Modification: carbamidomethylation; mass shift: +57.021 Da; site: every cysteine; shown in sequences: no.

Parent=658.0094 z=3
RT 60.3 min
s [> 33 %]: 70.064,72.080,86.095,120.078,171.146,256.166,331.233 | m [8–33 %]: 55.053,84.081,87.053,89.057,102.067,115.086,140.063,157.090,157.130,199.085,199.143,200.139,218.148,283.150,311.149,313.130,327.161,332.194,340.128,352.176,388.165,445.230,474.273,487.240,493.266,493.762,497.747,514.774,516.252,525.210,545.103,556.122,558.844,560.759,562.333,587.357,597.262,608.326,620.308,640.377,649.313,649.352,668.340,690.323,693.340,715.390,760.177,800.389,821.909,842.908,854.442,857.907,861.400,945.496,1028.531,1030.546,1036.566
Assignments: 70.064: immonium P, 72.080: immonium V, 84.081: immonium K-NH3, 86.095: immonium L/I, 120.078: immonium F, 171.146: a2, 199.143: b2, 200.139: y2-H2O, 218.148: y2, 256.166: b3, 331.233: y3, 474.273: b5, 514.774: y9 2+, 587.357: b6, 620.308: y12-NH3 2+, 693.340: y13 2+, 1028.531: y9
Putative peptide: VVGAFLEGGNPDENK[+43.0058]AIAK - 30%; else VVGAFLEGGNPDENKAIAK[+43.0058] - 5%
Measured neutral mass: 1971.006 Da

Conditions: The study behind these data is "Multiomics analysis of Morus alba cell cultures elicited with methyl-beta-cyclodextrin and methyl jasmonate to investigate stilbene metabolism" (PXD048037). Material from Morus alba was analysed. The digesting enzyme was trypsin. The fragmentation method was CID, and the measurements were made on 6550 iFunnel Q-TOF LC/MS.